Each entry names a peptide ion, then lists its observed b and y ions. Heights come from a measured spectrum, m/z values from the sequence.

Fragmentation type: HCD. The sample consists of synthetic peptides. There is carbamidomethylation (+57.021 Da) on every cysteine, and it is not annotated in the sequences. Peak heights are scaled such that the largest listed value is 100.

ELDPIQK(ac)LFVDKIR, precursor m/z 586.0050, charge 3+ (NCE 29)
175.119 4 y1
243.134 3 b2
266.166 1 y4^2+
288.203 2 y2
315.700 2 y5^2+
358.161 1 b3
389.235 5 y6^2+
416.298 7 y3
445.777 4 y7^2+
530.829 13 y8^2+
531.325 12 y4
594.859 36 y9^2+
630.393 8 y5
651.401 23 y10^2+
699.927 100 y11^2+
757.440 46 y12^2+
777.462 14 y6
813.983 2 y13^2+
890.546 11 y7
1060.651 7 y8
1188.710 5 y9

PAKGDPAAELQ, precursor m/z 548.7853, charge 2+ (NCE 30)
147.076 100 y1
169.097 5 b2
260.160 57 y2
297.192 9 b3
319.169 4 b7^2+
354.214 1 b4
354.687 13 b8^2+
389.203 3 y3
419.209 53 b9^2+
460.240 3 y4
469.241 29 b5
475.751 20 b10^2+
531.277 1 y5
566.293 1 b6
628.330 10 y6
637.330 12 b7
708.367 20 b8
837.410 69 b9
928.473 2 y9
950.494 37 b10
999.511 2 y10

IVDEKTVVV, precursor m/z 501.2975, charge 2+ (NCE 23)
118.086 22 y1
213.160 47 b2
217.155 12 y2
328.187 4 b3
393.224 4 b7^2+
442.758 10 b8^2+
444.755 2 y8^2+
457.229 2 b4
545.366 3 y5
585.324 2 b5
674.408 6 y6
686.372 2 b6
785.440 29 b7
789.435 100 y7
884.509 32 b8
888.504 20 y8